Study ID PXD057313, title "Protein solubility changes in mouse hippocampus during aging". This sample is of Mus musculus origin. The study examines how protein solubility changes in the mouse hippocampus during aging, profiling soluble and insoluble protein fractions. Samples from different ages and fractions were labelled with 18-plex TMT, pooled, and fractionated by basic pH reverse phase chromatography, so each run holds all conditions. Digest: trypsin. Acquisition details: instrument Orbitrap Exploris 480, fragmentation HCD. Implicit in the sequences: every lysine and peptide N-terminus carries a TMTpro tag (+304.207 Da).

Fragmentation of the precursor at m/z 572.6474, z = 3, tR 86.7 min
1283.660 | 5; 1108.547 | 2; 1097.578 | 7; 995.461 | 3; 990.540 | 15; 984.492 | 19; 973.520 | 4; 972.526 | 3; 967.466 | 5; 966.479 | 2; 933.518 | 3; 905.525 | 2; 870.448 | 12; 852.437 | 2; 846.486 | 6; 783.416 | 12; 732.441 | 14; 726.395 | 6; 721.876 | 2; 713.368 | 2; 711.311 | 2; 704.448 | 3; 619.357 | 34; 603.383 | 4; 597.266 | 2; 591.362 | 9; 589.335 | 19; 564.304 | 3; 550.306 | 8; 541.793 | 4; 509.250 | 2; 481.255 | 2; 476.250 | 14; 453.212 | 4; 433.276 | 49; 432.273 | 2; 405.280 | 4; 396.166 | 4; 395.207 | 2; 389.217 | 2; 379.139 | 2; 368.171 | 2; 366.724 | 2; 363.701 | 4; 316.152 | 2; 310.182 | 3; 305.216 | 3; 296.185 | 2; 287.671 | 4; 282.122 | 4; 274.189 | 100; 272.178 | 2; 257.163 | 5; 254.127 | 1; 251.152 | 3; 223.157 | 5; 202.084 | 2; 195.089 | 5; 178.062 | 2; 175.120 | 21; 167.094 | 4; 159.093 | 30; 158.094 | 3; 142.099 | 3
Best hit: QWLNSGHISDVR - secure, 99%
Chemical formula: C69[13C]7H119N21[15N]2O22
Monoisotopic mass: 1714.9076 Da
Matched intensity: 89%
Cleavages seen: 11 of 11
Species: Mus musculus
Neutral mass: 1714.920 Da
Interpreted peaks:
mz,ion
175.12,y(1) +R
274.19,y(2) +V
389.22,y(3) +D
476.25,y(4) +S
589.34,y(5) +I
726.40,y(6) +H
363.70,y(6)^2
783.42,y(7) +G
870.45,y(8) +S
984.49,y(9) +N
1097.58,y(10) +L
1283.66,y(11) +W
433.28,b(1) +Q
619.36,b(2) +W
732.44,b(3) +L
846.49,b(4) +N
933.52,b(5) +S
990.54,b(6) +G
564.30,b(7)^2 +H
721.88,b(10)^2 +ISD
158.09,y(1)-NH3
257.16,y(2)-NH3
852.44,y(8)-H2O
966.48,y(9)-H2O
967.47,y(9)-NH3
972.53,b(6)-H2O
973.52,b(6)-NH3
713.37,b(10)-NH3^2
405.28,a(1)
591.36,a(2)
704.45,a(3)
905.53,a(5)
167.09,int GH-CO
195.09,int GH
202.08,int NS
223.16,int HI-CO
251.15,int HI
282.12,int SGH
316.15,int ISD
395.21,int SGHI
396.17,int NSGH
453.21,int HISD
159.09,W immonium
305.22,intact tag